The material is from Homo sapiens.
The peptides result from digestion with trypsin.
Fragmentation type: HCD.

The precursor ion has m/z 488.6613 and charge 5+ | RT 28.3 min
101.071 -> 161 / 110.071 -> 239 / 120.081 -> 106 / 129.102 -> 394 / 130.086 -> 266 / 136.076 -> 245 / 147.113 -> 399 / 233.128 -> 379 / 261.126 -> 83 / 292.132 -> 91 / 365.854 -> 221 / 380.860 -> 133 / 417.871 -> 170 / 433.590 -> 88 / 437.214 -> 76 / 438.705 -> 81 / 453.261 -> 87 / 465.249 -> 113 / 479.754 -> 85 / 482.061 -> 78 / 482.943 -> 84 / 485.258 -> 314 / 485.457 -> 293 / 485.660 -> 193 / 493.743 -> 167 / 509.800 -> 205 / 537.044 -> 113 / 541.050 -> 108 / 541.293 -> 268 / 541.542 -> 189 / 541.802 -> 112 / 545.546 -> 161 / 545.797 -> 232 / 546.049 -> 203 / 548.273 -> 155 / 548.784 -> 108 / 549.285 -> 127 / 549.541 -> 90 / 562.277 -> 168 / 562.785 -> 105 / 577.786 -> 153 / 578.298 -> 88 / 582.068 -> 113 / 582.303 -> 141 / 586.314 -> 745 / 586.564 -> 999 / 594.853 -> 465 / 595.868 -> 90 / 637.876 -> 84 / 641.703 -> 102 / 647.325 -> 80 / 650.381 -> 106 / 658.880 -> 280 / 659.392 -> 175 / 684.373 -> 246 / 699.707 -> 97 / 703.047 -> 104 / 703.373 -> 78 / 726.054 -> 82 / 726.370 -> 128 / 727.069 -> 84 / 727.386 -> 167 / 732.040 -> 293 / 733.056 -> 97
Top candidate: PYQQGRQQHQGILSRVTESVK
Probability correct: 90%
Other candidates: -
Formula: C104H171N35O33
Error: -3.2 ppm
Intensity explained: 43%
Residues whose order the peaks leave open: P1-Y2, Q4-Q8, G11-I12, S14-S19
Peaks accounted for:
101.071 -> 161 [immonium Q] / 110.071 -> 239 [immonium H] / 120.081 -> 106 [?] / 129.102 -> 394 [y1-H2O] / 130.086 -> 266 [y1-NH3] / 136.076 -> 245 [immonium Y] / 147.113 -> 399 [y1] / 233.128 -> 379 [a2] / 261.126 -> 83 [b2] / 292.132 -> 91 [?] / 365.854 -> 221 [?] / 380.860 -> 133 [?] / 417.871 -> 170 [b10+++] / 433.590 -> 88 [?] / 437.214 -> 76 [?] / 438.705 -> 81 [?] / 453.261 -> 87 [y8++] / 465.249 -> 113 [?] / 479.754 -> 85 [?] / 482.061 -> 78 [?] / 482.943 -> 84 [?] / 485.258 -> 314 [p-NH3^5] / 485.457 -> 293 [p-NH3^5 13C] / 485.660 -> 193 [p-NH3^5 13C2] / 493.743 -> 167 [b8++] / 509.800 -> 205 [y9++] / 537.044 -> 113 [?] / 541.050 -> 108 [?] / 541.293 -> 268 [?] / 541.542 -> 189 [?] / 541.802 -> 112 [?] / 545.546 -> 161 [?] / 545.797 -> 232 [?] / 546.049 -> 203 [?] / 548.273 -> 155 [?] / 548.784 -> 108 [?] / 549.285 -> 127 [?] / 549.541 -> 90 [?] / 562.277 -> 168 [b9++] / 562.785 -> 105 [?] / 577.786 -> 153 [?] / 578.298 -> 88 [?] / 582.068 -> 113 [?] / 582.303 -> 141 [?] / 586.314 -> 745 [?] / 586.564 -> 999 [?] / 594.853 -> 465 [y11++] / 595.868 -> 90 [?] / 637.876 -> 84 [?] / 641.703 -> 102 [?] / 647.325 -> 80 [?] / 650.381 -> 106 [?] / 658.880 -> 280 [y12++] / 659.392 -> 175 [?] / 684.373 -> 246 [y18+++] / 699.707 -> 97 [?] / 703.047 -> 104 [?] / 703.373 -> 78 [?] / 726.054 -> 82 [?] / 726.370 -> 128 [?] / 727.069 -> 84 [y19+++] / 727.386 -> 167 [?] / 732.040 -> 293 [b19+++] / 733.056 -> 97 [?]